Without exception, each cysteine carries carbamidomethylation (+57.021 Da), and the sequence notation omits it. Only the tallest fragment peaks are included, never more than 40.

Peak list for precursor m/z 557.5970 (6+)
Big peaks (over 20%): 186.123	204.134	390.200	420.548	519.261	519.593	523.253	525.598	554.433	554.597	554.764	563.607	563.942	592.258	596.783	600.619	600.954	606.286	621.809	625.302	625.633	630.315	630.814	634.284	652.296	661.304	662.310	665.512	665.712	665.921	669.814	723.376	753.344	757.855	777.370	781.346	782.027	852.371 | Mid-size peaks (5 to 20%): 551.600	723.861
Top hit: QGKPEEEAKPDEQGQDEGKPEKQ[Deamidated]GKSDGEGK
Match confidence: 0.35
Next best: QGKPEEEAKPDEQGQDEGKPEKQGKSDGEGK with an M+1 precursor (prob. 0.15); QGKPEEEAKPDEQGQ[Deamidated]DEGKPEKQGKSDGEGK (prob. 0.15); QGKPEEEAKPDEQ[Deamidated]GQDEGKPEKQGKSDGEGK (prob. 0.10); none of these (prob. 0.25)
Peak assignments for the first candidate:
* 186.123 = y2-H2O
* 204.134 = y2
* 390.200 = y4
* 523.253 = b5-NH3
* 525.598 = y15^3
* 554.597 = p-H2O^6
* 554.764 = p-NH3^6
* 563.942 = y16^3
* 592.258 = y6
* 596.783 = b11-NH3^2
* 621.809 = y12-H2O^2
* 625.633 = y18^3
* 630.814 = y12^2
* 652.296 = b6-NH3
* 661.304 = b12-NH3^2
* 669.814 = b12^2
* 723.376 = y14^2
* 753.344 = b14-H2O^2
* 777.370 = y8
* 781.346 = b7-NH3
* 782.027 = y22^3
* 852.371 = b8-NH3

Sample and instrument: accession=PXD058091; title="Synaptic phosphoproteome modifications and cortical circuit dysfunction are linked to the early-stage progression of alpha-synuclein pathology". The biological source of the sample is Mus musculus. Sample details: strain: C57; material: sensorimotor cortex homogenate; treatment: alpha-synuclein preformed fibrils; time: 3 months post-injection; extract: phosphopeptide enrichment (PolyMAC). The peptides come from proteins digested with trypsin. Instrument: Orbitrap Fusion Lumos, HCD.